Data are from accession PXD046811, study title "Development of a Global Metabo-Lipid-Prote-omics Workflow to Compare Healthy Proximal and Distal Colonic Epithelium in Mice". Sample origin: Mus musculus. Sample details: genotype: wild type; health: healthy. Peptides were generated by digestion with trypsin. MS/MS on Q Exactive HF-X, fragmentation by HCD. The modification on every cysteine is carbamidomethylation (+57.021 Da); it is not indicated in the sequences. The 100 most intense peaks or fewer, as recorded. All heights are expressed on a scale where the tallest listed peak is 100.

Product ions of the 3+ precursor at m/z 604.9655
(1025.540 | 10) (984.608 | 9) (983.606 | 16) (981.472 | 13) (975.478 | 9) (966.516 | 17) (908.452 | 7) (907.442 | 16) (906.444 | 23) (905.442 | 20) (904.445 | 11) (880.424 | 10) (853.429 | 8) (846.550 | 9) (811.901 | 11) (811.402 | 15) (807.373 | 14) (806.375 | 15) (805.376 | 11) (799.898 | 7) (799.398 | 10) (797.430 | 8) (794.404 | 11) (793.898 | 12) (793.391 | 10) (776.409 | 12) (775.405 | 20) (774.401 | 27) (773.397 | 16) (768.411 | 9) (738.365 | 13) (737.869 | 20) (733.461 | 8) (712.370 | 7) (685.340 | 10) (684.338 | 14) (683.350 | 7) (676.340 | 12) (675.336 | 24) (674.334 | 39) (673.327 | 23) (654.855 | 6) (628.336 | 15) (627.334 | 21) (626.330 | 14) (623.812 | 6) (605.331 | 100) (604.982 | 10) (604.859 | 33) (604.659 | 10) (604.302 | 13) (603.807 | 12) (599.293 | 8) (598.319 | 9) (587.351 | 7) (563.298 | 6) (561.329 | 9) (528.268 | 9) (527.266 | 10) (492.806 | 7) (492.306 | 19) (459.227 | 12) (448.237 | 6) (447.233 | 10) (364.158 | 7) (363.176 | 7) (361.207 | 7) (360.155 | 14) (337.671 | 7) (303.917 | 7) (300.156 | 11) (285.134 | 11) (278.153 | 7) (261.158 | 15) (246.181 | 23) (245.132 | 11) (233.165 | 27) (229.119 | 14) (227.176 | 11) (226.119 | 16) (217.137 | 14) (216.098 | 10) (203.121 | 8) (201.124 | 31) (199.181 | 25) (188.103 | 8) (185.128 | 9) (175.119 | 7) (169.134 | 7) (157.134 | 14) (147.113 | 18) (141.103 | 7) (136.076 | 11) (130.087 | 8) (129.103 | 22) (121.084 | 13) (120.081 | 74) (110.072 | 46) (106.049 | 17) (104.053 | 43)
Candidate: NTDLYHCLLEHLER
ID confidence: fair
Measured neutral mass: 1811.875 Da
Peak annotations: 110.072 = imm H, 136.076 = imm Y, 175.119 = y1, 188.103 = a2, 216.098 = b2, 364.158 = b6-NH3 2+, 683.350 = y5, 799.398 = y12 2+, 799.898 = y12 2+ M+1